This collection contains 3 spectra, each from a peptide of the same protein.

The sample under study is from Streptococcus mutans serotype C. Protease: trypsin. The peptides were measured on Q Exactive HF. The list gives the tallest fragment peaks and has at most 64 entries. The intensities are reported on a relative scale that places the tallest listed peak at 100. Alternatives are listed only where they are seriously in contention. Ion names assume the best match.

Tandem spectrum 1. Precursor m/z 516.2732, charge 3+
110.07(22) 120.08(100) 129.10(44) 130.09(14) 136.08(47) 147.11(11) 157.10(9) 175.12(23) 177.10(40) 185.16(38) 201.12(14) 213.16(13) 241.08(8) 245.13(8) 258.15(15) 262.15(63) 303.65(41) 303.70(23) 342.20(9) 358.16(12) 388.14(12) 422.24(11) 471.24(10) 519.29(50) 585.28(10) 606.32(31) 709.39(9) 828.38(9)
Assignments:
147.11 y1 +K
422.24 y3 +FQ
519.29 y4 +P
606.32 y5 +S
213.16 b2 +LV
342.20 b3 +E
471.24 b4 +E
828.38 b7 +ELD
129.10 y1-H2O
130.09 y1-NH3
258.15 y2-NH3
185.16 a2
201.12 int(LS)
245.13 int(PF)
358.16 int(VEE)
388.14 int(EEE)
120.08 immonium F
Proposed sequence: LVEEELDLSPFQK
Confidence: 0.99

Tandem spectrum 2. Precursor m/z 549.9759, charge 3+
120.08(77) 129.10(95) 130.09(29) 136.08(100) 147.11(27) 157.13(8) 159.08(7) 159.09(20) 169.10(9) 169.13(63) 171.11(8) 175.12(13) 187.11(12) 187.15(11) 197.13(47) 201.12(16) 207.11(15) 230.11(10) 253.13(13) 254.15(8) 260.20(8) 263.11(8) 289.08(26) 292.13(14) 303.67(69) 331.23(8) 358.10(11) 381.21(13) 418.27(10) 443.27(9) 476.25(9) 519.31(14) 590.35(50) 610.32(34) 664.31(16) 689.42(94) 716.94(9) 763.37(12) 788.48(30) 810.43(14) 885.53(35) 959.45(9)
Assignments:
147.11 y1 +K
260.20 y2 +L
331.23 y3 +A
418.27 y4 +S
519.31 y5 +T
590.35 y6 +A
689.42 y7 +V
788.48 y8 +V
885.53 y9 +P
443.27 y9++
476.25 b4
664.31 b6 +MG
763.37 b7 +V
129.10 y1-H2O
130.09 y1-NH3
201.12 y4-NH3++
157.13 a2
159.08 int(SA)
169.13 int(VP-CO)
171.11 int(VA)
197.13 int(VP)
254.15 int(GVP)
292.13 int(YQ)
136.08 immonium Y
Proposed sequence: LAYQMGVPVVATSALK
Confidence: 0.99

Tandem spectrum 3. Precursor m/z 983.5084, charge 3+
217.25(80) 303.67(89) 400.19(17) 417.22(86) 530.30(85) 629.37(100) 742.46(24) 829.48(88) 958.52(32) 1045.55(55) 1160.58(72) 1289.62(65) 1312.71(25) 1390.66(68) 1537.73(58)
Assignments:
417.22 y3 +NQR
530.30 y4 +I
629.37 y5 +V
742.46 y6 +I
829.48 y7 +S
958.52 y8 +E
1045.55 y9 +S
1160.58 y10 +D
1289.62 y11 +E
1390.66 y12 +T
1537.73 y13 +F
1312.71 b11
400.19 y3-NH3
Proposed sequence: EIKDIIQITEEVFTEDSESIVINQR
Confidence: 0.99

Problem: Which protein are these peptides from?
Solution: Ferrous iron transport protein B (feoB, A0AAX1K0S7).

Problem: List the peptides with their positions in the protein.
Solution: LAYQMGVPVVATSALK (130-145), LVEEELDLSPFQK (209-221), EIKDIIQITEEVFTEDSESIVINQR (223-247).

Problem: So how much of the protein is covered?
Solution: 8% coverage, from 54 of 716 residues.